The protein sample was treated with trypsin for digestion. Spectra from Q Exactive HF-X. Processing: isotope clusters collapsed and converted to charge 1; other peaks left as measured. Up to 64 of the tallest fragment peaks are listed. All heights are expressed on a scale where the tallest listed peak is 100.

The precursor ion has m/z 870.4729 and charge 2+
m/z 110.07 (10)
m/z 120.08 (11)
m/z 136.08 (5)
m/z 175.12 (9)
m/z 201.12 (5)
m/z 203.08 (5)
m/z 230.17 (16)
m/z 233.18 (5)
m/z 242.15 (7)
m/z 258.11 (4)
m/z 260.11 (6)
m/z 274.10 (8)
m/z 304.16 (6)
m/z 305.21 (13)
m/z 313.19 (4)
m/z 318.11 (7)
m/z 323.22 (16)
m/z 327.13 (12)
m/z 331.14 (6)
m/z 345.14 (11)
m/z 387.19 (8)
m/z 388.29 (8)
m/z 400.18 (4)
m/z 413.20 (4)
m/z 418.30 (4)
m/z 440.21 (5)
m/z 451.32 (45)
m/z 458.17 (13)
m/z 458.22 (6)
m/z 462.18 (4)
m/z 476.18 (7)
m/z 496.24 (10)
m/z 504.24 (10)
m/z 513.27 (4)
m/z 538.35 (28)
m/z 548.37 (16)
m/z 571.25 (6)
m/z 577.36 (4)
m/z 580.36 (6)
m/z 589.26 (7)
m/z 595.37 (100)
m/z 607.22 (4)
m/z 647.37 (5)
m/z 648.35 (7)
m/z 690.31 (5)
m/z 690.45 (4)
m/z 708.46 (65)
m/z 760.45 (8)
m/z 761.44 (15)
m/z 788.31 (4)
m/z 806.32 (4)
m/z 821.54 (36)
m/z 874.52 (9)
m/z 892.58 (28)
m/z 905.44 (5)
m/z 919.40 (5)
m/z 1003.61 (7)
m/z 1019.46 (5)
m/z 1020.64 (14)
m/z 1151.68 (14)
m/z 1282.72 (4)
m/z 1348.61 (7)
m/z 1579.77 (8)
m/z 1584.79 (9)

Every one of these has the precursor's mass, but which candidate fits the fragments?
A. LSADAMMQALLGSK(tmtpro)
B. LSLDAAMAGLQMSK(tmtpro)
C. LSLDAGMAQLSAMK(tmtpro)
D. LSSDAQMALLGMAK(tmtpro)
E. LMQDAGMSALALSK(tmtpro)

Answer A: LSADAMMQALLGSK(tmtpro). Matches among the b and y ions: 14 for A, 3 for B, 2 for C, 2 for D and 2 for E.

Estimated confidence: 99%
Assigned peaks: b_2 = 201.12; int. AM = 203.08; int. ADA = 258.11; int. MQ = 260.11; int. SAD = 274.10; intact tag = 305.21; int. QAL = 313.19; int. DAM = 318.11; int. MQA = 331.14; int. SADA = 345.14; b_4 = 387.19; b_5-H2O = 440.21; y_1 = 451.32; b_5 = 458.22; int. AMMQ = 462.18; y_2 = 538.35; b_6-H2O = 571.25; y_3-H2O = 577.36; b_6 = 589.26; y_3 = 595.37; y_4-H2O = 690.45; y_4 = 708.46; y_5 = 821.54; y_6 = 892.58; b_9 = 919.40; y_7-NH3 = 1003.61; y_7 = 1020.64; y_8 = 1151.68; y_9 = 1282.72